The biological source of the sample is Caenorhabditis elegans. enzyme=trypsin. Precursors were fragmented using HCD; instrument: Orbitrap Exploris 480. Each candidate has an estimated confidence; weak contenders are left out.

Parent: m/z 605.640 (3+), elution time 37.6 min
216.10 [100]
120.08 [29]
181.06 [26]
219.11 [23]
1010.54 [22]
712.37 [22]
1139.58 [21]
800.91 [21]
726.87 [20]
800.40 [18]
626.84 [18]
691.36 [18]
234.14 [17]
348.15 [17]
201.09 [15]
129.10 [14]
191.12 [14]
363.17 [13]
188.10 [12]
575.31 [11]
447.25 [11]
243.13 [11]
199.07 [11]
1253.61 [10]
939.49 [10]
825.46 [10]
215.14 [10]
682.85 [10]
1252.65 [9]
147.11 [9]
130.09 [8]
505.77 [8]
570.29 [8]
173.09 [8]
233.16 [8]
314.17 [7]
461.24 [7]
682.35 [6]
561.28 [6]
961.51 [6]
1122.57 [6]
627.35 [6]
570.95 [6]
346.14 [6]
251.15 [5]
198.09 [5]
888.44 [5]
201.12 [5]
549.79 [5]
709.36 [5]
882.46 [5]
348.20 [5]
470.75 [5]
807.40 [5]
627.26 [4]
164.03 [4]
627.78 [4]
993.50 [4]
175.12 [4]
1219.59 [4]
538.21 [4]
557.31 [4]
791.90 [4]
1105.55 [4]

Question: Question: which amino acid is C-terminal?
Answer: Lysine (K).

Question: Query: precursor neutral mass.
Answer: A neutral mass of 1813.898 Da follows from (m/z − 1.00728) × 3.

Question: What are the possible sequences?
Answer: SQFAELEANLHQVNSK
Match confidence: 99%
Runners-up: -

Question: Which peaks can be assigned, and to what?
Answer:
mz,ion
120.08,immonium F
129.10,y1-H2O
130.09,y1-NH3
147.11,y1
173.09,AE-CO internal
188.10,a2
191.12,FA-CO internal
198.09,b2-H2O
199.07,b2-NH3
201.09,AE internal
215.14,EL-CO internal
216.10,b2
219.11,FA internal
234.14,y2
243.13,EL internal
251.15,LH internal
314.17,AEL internal
346.14,b3-NH3
363.17,b3
447.25,y4
461.24,FAEL internal
505.77,y9(2+)
561.28,y10-H2O(2+)
570.29,y10(2+)
575.31,y5
626.84,y11(2+)
682.35,y12-H2O(2+)
682.85,y12-NH3(2+)
691.36,y12(2+)
712.37,y6
726.87,y13(2+)
791.90,y14-NH3(2+)
800.40,y14(2+)
800.91,y14(2+) iso1
825.46,y7
939.49,y8
993.50,y9-NH3
1010.54,y9
1122.57,y10-NH3
1139.58,y10
1252.65,y11

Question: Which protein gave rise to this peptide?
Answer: Spindle-defective protein 5 (spd-5, P91349), residues 768 to 783.

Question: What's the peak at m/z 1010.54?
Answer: Ion: y9. m/z: 1010.54. Corresponds to the last 9 residues (ANLHQVNSK), charge 1+.

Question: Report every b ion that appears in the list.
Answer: b2 and b3.

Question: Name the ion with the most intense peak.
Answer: mz=216.10; ion=b2; description=the first 2 residues (SQ), charge 1+